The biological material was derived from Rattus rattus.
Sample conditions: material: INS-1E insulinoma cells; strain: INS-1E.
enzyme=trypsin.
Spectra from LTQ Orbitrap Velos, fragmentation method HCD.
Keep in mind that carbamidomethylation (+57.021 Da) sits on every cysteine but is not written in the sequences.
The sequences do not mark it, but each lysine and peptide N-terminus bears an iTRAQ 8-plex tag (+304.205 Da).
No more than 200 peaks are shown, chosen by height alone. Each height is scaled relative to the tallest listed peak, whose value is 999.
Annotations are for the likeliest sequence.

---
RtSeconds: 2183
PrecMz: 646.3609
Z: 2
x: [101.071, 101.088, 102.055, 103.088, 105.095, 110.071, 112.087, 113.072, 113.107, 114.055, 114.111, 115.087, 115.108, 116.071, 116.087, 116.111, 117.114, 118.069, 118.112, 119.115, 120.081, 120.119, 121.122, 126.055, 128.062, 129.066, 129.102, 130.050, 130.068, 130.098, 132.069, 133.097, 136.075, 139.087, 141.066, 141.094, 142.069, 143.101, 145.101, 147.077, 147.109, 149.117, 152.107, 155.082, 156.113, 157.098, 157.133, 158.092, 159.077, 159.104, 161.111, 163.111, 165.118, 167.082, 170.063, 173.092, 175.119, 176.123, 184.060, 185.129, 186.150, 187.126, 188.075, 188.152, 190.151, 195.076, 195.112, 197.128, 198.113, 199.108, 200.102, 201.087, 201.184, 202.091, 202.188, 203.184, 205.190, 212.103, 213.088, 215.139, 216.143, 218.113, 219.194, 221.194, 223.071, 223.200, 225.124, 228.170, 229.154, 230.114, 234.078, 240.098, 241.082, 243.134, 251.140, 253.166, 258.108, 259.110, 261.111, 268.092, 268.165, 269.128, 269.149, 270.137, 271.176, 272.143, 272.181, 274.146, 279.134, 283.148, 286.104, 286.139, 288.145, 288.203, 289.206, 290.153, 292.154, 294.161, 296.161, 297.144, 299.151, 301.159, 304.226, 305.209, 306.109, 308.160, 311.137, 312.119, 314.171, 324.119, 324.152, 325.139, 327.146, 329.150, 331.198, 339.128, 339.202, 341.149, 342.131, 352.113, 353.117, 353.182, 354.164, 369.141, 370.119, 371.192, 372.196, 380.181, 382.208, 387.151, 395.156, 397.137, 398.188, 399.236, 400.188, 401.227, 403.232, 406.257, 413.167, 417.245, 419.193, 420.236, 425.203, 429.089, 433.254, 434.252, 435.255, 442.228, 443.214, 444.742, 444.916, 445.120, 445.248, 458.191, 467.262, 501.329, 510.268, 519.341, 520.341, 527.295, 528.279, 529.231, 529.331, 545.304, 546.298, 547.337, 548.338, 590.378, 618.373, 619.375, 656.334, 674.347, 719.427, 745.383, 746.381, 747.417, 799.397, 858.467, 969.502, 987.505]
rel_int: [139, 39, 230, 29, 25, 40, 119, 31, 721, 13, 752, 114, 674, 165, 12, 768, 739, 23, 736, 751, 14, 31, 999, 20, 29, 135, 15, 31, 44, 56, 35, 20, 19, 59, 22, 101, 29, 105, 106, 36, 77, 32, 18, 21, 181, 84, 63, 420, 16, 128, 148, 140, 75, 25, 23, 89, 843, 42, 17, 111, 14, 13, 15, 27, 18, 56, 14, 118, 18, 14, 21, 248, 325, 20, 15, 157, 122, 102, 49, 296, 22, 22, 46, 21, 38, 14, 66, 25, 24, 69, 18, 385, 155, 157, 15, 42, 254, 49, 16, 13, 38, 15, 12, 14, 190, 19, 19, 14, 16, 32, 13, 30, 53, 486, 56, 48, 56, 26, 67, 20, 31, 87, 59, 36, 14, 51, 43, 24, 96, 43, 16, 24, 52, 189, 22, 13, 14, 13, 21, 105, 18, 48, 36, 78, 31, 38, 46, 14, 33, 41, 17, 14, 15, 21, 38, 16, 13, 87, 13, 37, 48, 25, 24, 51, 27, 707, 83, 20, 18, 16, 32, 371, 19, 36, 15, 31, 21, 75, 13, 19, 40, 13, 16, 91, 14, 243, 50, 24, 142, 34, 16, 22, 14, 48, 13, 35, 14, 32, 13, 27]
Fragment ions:
y1 +R 175.12
y2 +L 288.20
y3 +E 417.25
y4 +Q 545.30
y5 +E 674.35
y6 +A 745.38
y7 +L 858.47
b1 +E 434.25
b2 +L 547.34
b3 +A 618.37
b4 +E 747.42
y1-17 158.09
y2-17 271.18
y3-18 399.24
y4-18 527.30
y4-17 528.28
y5-18 656.33
b2-18 529.33
a1 406.26
a2 519.34
a3 590.38
a4 719.43
int(LAE-18) 296.16
int(AEQ-18) 311.14
int(LAE) 314.17
int(AEQ) 329.15
int(QEL-18) 353.18
int(EQE-18) 369.14
int(QEL) 371.19
int(EQE) 387.15
int(LAEQ) 442.23
int(AEQE) 458.19
imm. Q 101.07
imm. E 102.06
imm. R-17 112.09
tag ion 305.21
reporter 113.11
reporter 114.11
reporter 115.11
reporter 116.11
reporter 117.11
reporter 118.11
reporter 119.12
reporter 120.12
reporter 121.12
y1 M+1 176.12
y2-17 M+1 272.18
y2 M+1 289.21
b1 M+1 435.26
a2 M+1 520.34
y4 M+1 546.30
b2 M+1 548.34
b3 M+1 619.38
y6 M+1 746.38
Interpretation: ELAEQELR
Posterior probability: 0.99
Mass error: -1.1 ppm
Share of listed intensity explained: 59%
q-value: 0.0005
Stretches of unproven order: none